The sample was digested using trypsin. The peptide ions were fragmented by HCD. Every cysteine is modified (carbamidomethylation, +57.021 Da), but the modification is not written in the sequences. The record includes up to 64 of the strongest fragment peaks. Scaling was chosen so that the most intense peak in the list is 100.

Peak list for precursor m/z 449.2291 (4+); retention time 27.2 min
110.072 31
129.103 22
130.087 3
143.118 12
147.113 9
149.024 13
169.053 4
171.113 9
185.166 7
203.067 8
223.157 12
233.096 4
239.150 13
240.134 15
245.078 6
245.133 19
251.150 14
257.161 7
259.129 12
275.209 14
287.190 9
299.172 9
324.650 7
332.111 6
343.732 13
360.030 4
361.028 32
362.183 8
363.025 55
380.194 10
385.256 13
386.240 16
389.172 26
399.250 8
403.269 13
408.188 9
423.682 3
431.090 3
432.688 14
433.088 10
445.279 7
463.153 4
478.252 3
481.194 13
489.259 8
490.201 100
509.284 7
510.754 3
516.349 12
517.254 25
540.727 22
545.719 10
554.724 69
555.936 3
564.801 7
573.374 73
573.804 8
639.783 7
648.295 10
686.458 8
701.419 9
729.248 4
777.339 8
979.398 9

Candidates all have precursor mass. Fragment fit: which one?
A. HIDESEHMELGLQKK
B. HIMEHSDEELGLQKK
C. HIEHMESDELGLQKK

HIEHMESDELGLQKK, labeled C.

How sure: very strong
Explained peaks:
- y1 +K, 147.113
- y2 +K, 275.209
- y3 +Q, 403.269
- y4 +L, 516.349
- y5 +G, 573.374
- y5^2, 287.190
- y6 +L, 686.458
- y6^2, 343.732
- y9^2 +SDE, 509.284
- y10^2 +E, 573.804
- b2 +HI, 251.150
- b3 +E, 380.194
- b4 +H, 517.254
- b4^2, 259.129
- b5 +M, 648.295
- b5^2, 324.650
- b6 +E, 777.339
- b6^2, 389.172
- b7^2 +S, 432.688
- b8 +D, 979.398
- b8^2, 490.201
- b9^2 +E, 554.724
- b11^2 +LG, 639.783
- y1-H2O, 129.103
- y1-NH3, 130.087
- y3-H2O, 385.256
- y3-NH3, 386.240
- y7-H2O^2, 399.250
- y10-H2O^2, 564.801
- b3-H2O, 362.183
- b7-H2O^2, 423.682
- b8-H2O^2, 481.194
- b9-H2O^2, 545.719
- a2, 223.157
- a4, 489.259
- LG-CO internal, 143.118
- LG internal, 171.113
- SD internal, 203.067
- DE internal, 245.078
- QK internal, 257.161
- GLQ internal, 299.172
- ESD internal, 332.111
- MESD internal, 463.153
- immonium H, 110.072